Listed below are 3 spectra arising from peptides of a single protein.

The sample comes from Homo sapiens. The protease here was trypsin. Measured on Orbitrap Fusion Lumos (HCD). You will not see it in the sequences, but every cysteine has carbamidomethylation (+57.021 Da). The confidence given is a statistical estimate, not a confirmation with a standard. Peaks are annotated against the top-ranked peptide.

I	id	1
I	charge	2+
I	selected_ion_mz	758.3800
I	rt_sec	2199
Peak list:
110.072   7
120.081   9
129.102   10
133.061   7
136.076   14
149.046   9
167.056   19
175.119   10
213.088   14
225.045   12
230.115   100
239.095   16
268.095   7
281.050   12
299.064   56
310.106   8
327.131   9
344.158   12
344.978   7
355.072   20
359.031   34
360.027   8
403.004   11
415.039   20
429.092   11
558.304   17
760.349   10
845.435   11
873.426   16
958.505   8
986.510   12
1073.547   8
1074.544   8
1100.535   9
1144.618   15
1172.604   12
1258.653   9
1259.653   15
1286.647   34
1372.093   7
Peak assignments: y1 at 133.061, y2 at 230.115, y3 at 344.158, b6 at 760.349, b7 at 873.426, b8 at 986.510, b9 at 1073.547, b10 at 1172.604, b11 at 1286.647, y2-NH3 at 213.088, y3-NH3 at 327.131, a7 at 845.435, a10 at 1144.618, a11 at 1258.653, b9 iso1 at 1074.544
Assignment: DRSQSWILSVNPN
How sure: 0.99

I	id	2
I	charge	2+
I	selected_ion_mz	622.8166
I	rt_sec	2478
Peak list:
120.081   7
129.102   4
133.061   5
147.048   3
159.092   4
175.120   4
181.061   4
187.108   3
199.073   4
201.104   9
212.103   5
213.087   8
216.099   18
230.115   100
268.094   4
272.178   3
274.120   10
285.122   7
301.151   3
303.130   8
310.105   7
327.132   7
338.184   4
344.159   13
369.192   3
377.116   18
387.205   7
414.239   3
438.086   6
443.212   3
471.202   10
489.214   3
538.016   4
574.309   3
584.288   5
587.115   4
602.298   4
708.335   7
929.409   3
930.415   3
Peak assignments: y1 at 133.061, y2 at 230.115, y3 at 344.159, b2 at 216.099, b3 at 303.130, b4 at 489.214, b5 at 602.298, y2-H2O at 212.103, y2-NH3 at 213.087, y3-NH3 at 327.132, b2-NH3 at 199.073, b3-H2O at 285.122, b4-H2O at 471.202, b5-H2O at 584.288, internal SV at 187.108, internal SW at 274.120, internal SVN at 301.151, internal SWI-H2O at 369.192, internal SWI at 387.205, internal LSVN at 414.239, immonium W at 159.092
Assignment: SQSWILSVNPN
How sure: 0.99

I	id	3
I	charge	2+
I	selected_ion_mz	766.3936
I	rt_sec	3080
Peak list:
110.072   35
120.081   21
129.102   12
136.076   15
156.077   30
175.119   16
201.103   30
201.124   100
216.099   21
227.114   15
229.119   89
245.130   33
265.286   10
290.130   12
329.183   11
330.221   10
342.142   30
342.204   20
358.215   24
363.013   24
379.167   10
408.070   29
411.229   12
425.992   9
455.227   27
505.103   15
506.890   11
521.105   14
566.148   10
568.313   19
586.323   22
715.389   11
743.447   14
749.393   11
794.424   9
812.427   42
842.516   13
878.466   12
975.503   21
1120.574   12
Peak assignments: y1 at 156.077, y2 at 227.114, y3 at 342.142, y4 at 455.227, y5 at 568.313, y6 at 715.389, y7 at 812.427, y8 at 975.503, b2 at 229.119, b3 at 342.204, y7-H2O at 794.424, b4-H2O at 411.229, a2 at 201.124, internal SQ at 216.099, internal PF at 245.130, internal LSQ at 329.183, internal PFI at 358.215, internal PFIID at 586.323, immonium H at 110.072, immonium F at 120.081, immonium Y at 136.076
Assignment: DLLSQYPFIIDAH
How sure: 0.99

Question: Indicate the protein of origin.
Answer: Testis-expressed protein 10 (TEX10, Q9NXF1).

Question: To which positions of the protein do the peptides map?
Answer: DLLSQYPFIIDAH (83-95), DRSQSWILSVNPN (203-215), SQSWILSVNPN (205-215).

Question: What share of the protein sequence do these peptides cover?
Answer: Covered residues: 26/929 (3%).